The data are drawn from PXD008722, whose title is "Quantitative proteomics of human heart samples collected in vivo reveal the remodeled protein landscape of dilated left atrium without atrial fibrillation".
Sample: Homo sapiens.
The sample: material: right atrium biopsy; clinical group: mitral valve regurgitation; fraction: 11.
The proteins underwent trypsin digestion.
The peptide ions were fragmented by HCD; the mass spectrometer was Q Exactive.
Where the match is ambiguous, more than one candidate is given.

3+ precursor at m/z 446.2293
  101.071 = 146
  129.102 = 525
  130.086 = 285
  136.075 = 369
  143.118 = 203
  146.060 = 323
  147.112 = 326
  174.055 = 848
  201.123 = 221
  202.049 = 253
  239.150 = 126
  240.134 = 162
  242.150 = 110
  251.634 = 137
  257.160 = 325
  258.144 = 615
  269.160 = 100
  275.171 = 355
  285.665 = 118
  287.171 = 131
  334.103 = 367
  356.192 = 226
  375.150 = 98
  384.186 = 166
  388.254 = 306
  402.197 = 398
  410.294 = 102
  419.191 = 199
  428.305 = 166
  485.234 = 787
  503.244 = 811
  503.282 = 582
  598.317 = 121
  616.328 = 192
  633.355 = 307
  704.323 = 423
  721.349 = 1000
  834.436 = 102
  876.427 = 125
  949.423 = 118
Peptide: KSADTLW(+31.99)DIQK [0.90]
Formula: C58H93N15O21 | Calculated monoisotopic mass: 1335.6670 Da | Error: -0.7 ppm | Share of listed intensity explained: 68% | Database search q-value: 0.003 | Protein: L-lactate dehydrogenase B chain (LDHB, P07195) | Position in protein: 319-329 | Species: Homo sapiens | Precursor neutral mass: 1335.666 Da
Peak annotations: 147.112 -> y1+; 275.171 -> y2+; 388.254 -> y3+; 503.282 -> y4+; 721.349 -> y5+; 834.436 -> y6+; 287.171 -> b3+; 402.197 -> b4+; 503.244 -> b5+; 616.328 -> b6+; 949.423 -> b8+; 129.102 -> y1-H2O+; 130.086 -> y1-NH3+; 257.160 -> y2-H2O+; 258.144 -> y2-NH3+; 704.323 -> y5-NH3+; 269.160 -> b3-H2O+; 384.186 -> b4-H2O+; 485.234 -> b5-H2O+; 598.317 -> b6-H2O+; 242.150 -> int(IQ); 334.103 -> int(W(+31.99)D); 375.150 -> int(SADT); 101.071 -> imm(Q)